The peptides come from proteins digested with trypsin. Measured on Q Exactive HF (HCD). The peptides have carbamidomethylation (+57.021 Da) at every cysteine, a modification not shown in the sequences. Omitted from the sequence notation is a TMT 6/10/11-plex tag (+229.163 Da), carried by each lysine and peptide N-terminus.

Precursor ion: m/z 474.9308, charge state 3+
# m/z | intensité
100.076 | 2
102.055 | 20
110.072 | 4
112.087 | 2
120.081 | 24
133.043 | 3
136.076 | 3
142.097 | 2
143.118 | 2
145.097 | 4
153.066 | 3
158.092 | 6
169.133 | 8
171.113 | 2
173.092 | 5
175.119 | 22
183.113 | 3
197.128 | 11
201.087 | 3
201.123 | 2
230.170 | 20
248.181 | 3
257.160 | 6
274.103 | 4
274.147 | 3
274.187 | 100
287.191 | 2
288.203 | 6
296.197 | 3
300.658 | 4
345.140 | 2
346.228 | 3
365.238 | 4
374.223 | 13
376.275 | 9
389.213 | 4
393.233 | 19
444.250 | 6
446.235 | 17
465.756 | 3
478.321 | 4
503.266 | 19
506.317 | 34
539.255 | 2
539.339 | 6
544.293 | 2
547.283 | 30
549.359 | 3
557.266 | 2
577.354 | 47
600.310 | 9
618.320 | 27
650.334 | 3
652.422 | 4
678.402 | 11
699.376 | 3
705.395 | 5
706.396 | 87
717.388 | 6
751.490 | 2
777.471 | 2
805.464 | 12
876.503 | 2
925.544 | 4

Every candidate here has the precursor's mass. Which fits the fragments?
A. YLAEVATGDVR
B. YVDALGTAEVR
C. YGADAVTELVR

It is A, YLAEVATGDVR.

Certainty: confident
Assignments: y2 274.187 | b4 706.396 | b3 577.354 | b2 506.317 | y5 547.283 | y6 618.320 | y1 175.119 | intact tag 230.170 | imm E 102.055 | b1 393.233 | y4 446.235 | b5 805.464 | a4 678.402 | y6-H2O 600.310 | y2-NH3 257.160 | y7 717.388 | y1-NH3 158.092 | internal AT 173.092 | internal TGD 274.103 | y3 389.213 | y6-H2O^2 300.658 | a2 478.321 | internal AT-CO 145.097 | a1 365.238 | imm Y 136.076 | internal AE 201.087 | a3 549.359 | y5^2 274.147 | y7-H2O 699.376 | imm R-NH3 112.087 | internal VA-CO 143.118 | b6 876.503 | internal VA 171.113 | a5 777.471 | internal ATGD 345.140